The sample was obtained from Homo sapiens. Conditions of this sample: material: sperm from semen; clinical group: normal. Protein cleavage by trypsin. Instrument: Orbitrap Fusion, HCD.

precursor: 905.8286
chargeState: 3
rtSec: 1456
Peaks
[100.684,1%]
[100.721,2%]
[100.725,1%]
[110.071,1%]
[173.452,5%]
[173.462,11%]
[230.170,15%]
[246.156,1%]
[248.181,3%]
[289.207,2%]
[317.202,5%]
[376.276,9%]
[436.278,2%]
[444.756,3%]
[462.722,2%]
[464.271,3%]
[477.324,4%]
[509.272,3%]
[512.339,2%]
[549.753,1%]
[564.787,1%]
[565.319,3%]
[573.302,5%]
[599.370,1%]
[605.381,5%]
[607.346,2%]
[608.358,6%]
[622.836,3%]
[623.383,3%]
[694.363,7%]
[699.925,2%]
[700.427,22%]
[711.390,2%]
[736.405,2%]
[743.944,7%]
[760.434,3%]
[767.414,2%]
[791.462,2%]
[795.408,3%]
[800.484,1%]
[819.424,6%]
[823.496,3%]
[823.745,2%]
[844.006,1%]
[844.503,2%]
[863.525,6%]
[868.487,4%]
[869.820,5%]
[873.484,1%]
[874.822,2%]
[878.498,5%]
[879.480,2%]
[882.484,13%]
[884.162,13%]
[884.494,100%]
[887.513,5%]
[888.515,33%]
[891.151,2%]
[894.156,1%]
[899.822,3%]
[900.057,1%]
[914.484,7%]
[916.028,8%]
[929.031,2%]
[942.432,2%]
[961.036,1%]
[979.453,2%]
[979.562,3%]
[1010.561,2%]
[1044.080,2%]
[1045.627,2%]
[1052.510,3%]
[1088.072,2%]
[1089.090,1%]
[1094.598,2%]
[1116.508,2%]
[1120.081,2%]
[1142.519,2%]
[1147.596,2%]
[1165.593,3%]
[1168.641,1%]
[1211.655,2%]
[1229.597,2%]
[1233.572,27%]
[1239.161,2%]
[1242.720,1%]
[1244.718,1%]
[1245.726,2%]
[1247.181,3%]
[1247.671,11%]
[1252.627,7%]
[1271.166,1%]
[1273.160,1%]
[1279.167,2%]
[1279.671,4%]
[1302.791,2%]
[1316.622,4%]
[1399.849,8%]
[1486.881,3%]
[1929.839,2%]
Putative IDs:
#1 [TMT6plex]-SFTETM[Oxidation]SSLSPGK[TMT6plex]PWQTK[TMT6plex]: confident, 99%
Modified residues: a TMT 6/10/11-plex tag on the N-terminus, oxidation on M6, a TMT 6/10/11-plex tag on K13 and a TMT 6/10/11-plex tag on K18 | Chemical formula: C113[13C]12H198N25[15N]3O36S | Matched intensity: 58% | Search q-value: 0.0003
Peaks accounted for:
mz,ion
230.17,tag ion
289.21,a1
317.20,b1
376.28,y1
436.28,a2
444.76,y5(2+)
464.27,b2
477.32,y2
512.34,int(PGK[TMT6plex])
565.32,b3
599.37,int(SPGK[TMT6plex])
605.38,y3
623.38,y6(2+)
694.36,b4
700.43,y8(2+)
743.94,y9(2+)
767.41,a5
791.46,y4
795.41,b5
800.48,y10(2+)
844.01,y11(2+)
844.50,y11(2+) 13C
884.49,precursor-CH4SO(3+)
887.51,y12(2+)
888.52,y5
899.82,precursor-H2O(3+)
914.48,b13(2+)
929.03,y13-CH4SO(2+)
961.04,y13(2+)
1052.51,b8-CH4SO
1116.51,b8
1120.08,b16(2+)
1165.59,b9-CH4SO
1229.60,b9
1252.63,b10-CH4SO
1302.79,y7
1316.62,b10
1399.85,y8
1486.88,y9